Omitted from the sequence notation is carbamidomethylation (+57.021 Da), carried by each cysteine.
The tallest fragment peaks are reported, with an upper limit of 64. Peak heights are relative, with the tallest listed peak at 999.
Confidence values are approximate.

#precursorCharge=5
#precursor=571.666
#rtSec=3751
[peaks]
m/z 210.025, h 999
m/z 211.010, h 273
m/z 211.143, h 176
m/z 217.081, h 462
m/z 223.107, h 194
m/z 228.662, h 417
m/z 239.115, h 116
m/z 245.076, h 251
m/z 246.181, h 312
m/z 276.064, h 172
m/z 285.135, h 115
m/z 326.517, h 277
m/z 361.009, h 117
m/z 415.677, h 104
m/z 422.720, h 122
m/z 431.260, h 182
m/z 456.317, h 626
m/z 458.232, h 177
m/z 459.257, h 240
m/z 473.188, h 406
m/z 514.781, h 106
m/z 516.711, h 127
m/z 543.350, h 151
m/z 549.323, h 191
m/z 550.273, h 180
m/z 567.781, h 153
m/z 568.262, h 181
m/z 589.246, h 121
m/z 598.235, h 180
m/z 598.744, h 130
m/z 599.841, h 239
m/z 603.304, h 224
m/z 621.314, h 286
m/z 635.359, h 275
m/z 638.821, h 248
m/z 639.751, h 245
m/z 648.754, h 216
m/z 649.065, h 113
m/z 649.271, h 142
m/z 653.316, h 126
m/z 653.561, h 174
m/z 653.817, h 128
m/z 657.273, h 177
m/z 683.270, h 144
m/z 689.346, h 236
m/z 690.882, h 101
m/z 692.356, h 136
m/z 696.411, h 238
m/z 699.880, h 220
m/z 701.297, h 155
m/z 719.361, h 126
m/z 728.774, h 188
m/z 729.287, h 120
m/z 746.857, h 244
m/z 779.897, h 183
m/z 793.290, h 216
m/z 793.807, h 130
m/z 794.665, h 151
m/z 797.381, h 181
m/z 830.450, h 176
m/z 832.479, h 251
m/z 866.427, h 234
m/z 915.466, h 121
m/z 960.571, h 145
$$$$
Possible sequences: {"DEYERHN[+0.9840]SYTCEATHKTSTSPIVK": 0.98}
Mods: deamidation on N7 | Molecular formula: C120H184N34O45S | Calculated mass: 2853.2876 Da | Measured neutral mass: 2853.294 Da
Assigned peaks:
211.143 → PI internal
217.081 → a2
228.662 → y4²⁺
239.115 → TH internal
245.076 → b2
246.181 → y2
415.677 → b6²⁺
456.317 → y4
473.188 → b7²⁺
543.350 → y5
549.323 → y10²⁺
568.262 → p-NH3⁵⁺
598.235 → b9²⁺
599.841 → y11²⁺
635.359 → y12²⁺
639.751 → b10-H2O²⁺
648.754 → b10²⁺
690.882 → y13-H2O²⁺
699.880 → y13²⁺
728.774 → b11²⁺
779.897 → y14²⁺
793.290 → b12²⁺
832.479 → y8
960.571 → y9

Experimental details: Species in the dataset: Homo sapiens and Mus musculus. Proteolysis was carried out with trypsin. The instrument in this experiment was Q Exactive.